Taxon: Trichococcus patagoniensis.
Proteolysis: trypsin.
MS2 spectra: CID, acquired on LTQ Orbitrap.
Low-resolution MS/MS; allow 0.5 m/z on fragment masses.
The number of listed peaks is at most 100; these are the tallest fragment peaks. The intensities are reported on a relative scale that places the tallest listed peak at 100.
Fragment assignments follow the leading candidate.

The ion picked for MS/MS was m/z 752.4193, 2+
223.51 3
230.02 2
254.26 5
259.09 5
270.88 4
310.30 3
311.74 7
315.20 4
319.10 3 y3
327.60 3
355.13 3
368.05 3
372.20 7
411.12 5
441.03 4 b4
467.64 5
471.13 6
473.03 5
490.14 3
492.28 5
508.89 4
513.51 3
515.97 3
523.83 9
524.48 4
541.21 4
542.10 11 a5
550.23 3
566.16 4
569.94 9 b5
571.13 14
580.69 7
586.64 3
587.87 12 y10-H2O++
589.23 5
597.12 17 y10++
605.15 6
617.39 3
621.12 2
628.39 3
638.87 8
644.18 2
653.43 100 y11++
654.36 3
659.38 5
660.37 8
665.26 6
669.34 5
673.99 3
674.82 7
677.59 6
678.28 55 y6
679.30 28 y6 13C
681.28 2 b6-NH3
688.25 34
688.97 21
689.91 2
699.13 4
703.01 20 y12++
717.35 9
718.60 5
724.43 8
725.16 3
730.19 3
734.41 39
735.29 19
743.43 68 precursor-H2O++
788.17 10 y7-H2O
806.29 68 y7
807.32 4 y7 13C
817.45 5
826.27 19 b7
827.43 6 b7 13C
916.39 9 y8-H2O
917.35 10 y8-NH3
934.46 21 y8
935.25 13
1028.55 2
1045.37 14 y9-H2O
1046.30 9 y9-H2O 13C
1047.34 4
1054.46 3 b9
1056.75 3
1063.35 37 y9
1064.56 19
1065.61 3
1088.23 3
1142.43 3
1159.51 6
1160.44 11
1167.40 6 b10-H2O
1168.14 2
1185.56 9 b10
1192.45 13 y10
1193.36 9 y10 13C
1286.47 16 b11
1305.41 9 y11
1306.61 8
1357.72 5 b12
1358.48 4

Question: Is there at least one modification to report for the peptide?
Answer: No.

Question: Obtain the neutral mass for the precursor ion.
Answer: Take the m/z, subtract 1.00728, multiply what remains by 2, and you get 1502.824 Da.

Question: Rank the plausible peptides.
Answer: VVLEEKKPMMTAK (prob. 99%)